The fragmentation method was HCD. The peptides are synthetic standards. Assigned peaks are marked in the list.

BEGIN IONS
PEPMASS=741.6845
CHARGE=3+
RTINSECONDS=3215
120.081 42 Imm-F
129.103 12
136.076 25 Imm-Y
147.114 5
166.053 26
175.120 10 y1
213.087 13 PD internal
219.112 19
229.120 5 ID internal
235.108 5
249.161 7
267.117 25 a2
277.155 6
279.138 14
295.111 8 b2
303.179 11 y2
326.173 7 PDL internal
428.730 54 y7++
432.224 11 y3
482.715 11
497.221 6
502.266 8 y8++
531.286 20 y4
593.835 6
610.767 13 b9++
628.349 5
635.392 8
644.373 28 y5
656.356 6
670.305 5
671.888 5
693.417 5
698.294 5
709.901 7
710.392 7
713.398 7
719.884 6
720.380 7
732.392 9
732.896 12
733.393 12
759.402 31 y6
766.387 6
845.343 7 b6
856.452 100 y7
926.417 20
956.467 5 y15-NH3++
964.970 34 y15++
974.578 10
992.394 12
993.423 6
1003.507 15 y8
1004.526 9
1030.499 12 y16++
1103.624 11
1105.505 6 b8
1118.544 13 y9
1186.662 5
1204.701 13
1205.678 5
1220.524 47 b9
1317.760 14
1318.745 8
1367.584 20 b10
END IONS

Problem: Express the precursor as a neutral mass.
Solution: That works out to 2222.032 Da: (m/z − 1.00728) × 3.

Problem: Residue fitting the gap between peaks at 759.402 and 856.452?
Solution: Delta = 97.050; match: proline (P) (residue mass 97.053).

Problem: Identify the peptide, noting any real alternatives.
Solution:
#1 YMC[Carbamidomethyl]SRFFIDFPDLVEQR | almost certain, 99%

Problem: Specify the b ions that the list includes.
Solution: b2, b6, b8, b9 and b10.

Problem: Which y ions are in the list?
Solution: y1, y2, y3, y4, y5, y6, y7, y8, y9, y15 and y16.

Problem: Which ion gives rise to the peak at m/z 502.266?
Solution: m/z 502.266 is assigned as y8++, that is, the last 8 residues (FPDLVEQR), charge 2+.